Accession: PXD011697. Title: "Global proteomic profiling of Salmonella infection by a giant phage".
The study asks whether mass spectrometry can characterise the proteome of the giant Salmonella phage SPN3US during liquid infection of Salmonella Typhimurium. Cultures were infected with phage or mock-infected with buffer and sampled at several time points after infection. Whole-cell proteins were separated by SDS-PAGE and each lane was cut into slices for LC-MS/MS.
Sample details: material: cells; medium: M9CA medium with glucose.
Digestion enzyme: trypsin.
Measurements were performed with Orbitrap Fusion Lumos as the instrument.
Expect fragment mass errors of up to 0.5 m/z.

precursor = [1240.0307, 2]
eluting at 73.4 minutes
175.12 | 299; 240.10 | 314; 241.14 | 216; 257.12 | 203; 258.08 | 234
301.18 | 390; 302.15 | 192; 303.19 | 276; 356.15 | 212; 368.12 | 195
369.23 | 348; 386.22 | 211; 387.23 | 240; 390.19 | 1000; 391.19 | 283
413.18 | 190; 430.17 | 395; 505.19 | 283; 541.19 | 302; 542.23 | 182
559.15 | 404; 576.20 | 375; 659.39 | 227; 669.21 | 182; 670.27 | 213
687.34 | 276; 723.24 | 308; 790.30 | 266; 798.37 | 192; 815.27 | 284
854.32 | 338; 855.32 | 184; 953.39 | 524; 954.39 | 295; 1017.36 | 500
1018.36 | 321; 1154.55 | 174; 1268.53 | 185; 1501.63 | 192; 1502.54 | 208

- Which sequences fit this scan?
  DGQEEQQVSFNSIYMM[+15.9949]ADSGAR
How sure: probable
Alternatives: DGQEEQQVSFNSIYM[+15.9949]MADSGAR (outside chance)

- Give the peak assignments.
  y4 390.19, y9 1017.36, b5 559.15, b4 430.17, b3 301.18, y6 576.20, y8 854.32, y9 M+1 1018.36, y7 723.24, b5-H2O 541.19, y1 175.12, b7 815.27, y4 M+1 391.19, y5 505.19, y3 303.19, b6 687.34, b6-NH3 670.27, b7-NH3 798.37, b4-NH3 413.18, y8 M+1 855.32, b6-H2O 669.21

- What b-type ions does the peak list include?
  b3, b4, b5, b6 and b7.

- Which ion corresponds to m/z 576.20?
  Ion y6 is the peak at m/z 576.20: the last 6 residues (ADSGAR), charge 1+.

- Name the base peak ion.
  At m/z 390.19 the ion is y4, which denotes the last 4 residues (SGAR), charge 1+.